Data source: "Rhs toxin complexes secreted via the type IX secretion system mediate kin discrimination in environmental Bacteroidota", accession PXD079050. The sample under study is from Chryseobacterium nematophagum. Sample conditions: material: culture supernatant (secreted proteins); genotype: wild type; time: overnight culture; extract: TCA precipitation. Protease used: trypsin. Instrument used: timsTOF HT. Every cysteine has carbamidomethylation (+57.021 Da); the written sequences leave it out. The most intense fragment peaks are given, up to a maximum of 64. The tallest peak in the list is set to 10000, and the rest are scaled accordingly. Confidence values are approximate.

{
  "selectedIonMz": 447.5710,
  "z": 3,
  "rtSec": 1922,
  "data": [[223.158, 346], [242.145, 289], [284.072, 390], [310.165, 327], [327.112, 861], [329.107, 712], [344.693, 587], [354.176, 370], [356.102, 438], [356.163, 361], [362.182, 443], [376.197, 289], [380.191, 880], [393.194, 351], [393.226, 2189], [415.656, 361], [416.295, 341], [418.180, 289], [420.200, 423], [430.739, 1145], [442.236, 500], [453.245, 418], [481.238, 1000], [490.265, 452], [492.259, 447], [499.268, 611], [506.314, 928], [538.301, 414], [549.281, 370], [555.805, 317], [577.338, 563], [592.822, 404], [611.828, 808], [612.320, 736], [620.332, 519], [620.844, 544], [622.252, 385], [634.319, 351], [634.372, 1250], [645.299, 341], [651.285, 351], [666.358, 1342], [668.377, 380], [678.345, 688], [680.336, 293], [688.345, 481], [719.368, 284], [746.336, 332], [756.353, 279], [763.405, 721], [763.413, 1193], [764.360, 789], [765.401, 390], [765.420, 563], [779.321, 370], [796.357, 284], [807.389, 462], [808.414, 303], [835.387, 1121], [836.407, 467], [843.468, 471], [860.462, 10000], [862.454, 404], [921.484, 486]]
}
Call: TELHPEGAIFAR (prob. 99%)
Chemical formula: C60H93N17O18 | Theoretical neutral mass: 1339.6884 Da | Precursor mass error: +2.0 ppm | Share of listed intensity explained: 52% | Backbone bonds with an ion: 9 of 11 | Precursor neutral mass: 1339.691 Da
Fragment annotation: {"y3": 393.226, "y4": 506.314, "y5": 577.338, "y6": 634.372, "y7": 763.413, "y8": 860.462, "y8²⁺": 430.739, "y9²⁺": 499.268, "y10²⁺": 555.805, "y11²⁺": 620.332, "b4": 481.238, "b6²⁺": 354.176, "b7": 764.360, "b8": 835.387, "y3-NH3": 376.197, "y9-H2O²⁺": 490.265, "b7-H2O": 746.336, "a4": 453.245}